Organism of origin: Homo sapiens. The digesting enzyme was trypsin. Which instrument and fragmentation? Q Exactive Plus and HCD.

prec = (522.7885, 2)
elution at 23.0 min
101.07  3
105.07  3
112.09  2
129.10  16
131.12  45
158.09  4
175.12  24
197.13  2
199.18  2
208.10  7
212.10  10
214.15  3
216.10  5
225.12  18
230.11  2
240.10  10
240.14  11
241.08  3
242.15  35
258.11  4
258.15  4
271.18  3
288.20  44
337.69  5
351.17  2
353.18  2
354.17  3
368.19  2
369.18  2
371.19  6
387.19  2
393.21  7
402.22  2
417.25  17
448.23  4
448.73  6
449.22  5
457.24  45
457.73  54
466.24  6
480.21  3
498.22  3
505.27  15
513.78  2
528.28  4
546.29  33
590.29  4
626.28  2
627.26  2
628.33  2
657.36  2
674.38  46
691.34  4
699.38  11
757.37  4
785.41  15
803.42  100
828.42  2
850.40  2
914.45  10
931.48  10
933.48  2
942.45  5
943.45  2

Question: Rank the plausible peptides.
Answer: LQEKEELR
P(correct): 99%

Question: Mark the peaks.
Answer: 101.07 immonium Q | 112.09 immonium R-17 | 158.09 y(1)-17 | 175.12 y(1) | 214.15 a(2) | 225.12 b(2)-17 | 230.11 internal-QE-28 | 240.10 internal-QE-18 | 240.14 internal-EK-18 | 242.15 b(2) | 258.11 internal-QE | 258.15 internal-EK | 271.18 y(2)-17 | 288.20 y(2) | 337.69 y(5)^2+ | 353.18 b(3)-18 | 354.17 b(3)-17 | 369.18 internal-EKE-18 | 371.19 b(3) | 387.19 internal-EKE | 393.21 y(6)-18^2+ | 402.22 y(6)^2+ | 417.25 y(3) | 457.24 y(7)-18^2+ | 457.73 y(7)-17^2+ | 466.24 y(7)^2+ | 513.78 p-18^2+ | 528.28 y(4)-18 | 546.29 y(4) | 628.33 b(5) | 657.36 y(5)-17 | 674.38 y(5) | 757.37 b(6) | 785.41 y(6)-18 | 803.42 y(6) | 914.45 y(7)-17 | 931.48 y(7)

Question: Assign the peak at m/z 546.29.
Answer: m/z 546.29 is assigned as y(4), that is, the last 4 residues (EELR), charge 1+.

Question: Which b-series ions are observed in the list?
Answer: b2, b3, b5 and b6.

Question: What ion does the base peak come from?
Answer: The peak at m/z 803.42 is y(6): the last 6 residues (EKEELR), charge 1+.